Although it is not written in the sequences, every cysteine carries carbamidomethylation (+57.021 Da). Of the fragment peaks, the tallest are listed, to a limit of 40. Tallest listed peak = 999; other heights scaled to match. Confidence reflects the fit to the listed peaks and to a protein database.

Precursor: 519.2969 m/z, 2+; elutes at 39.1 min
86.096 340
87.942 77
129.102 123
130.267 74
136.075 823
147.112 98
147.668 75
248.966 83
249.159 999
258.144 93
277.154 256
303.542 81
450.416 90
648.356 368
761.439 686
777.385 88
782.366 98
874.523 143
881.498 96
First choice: YLLGSLE(me)TK (prob. 85%)
Modifications: methylation on E7; Monoisotopic mass: 1036.5805 Da; Matched intensity: 84%; Cleavages seen: 4 of 8; Order not fixed by the main ion series: G4-T8
Annotation: 249.159 a2, 136.075 immonium Y, 761.439 y7, 648.356 y6, 86.096 immonium L/I, 277.154 b2, 874.523 y8, 129.102 y1-18, 147.112 y1, 258.144 internal-LGS

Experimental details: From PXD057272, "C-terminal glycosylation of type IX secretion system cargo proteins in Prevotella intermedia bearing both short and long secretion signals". The sample derives from Prevotella intermedia ATCC 25611 = DSM 20706. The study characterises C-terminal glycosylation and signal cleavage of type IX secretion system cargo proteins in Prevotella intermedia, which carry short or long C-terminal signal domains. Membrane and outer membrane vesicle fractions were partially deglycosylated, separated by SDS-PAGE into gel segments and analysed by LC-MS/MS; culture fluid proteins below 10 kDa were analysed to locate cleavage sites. The sample: strain: ATCC 25611; medium: brain-heart infusion and tryptic soy broth with hemin, vitamin K and cysteine; time: 24 h growth. Proteolytic enzyme: trypsin. The instrument used was Orbitrap Fusion Lumos.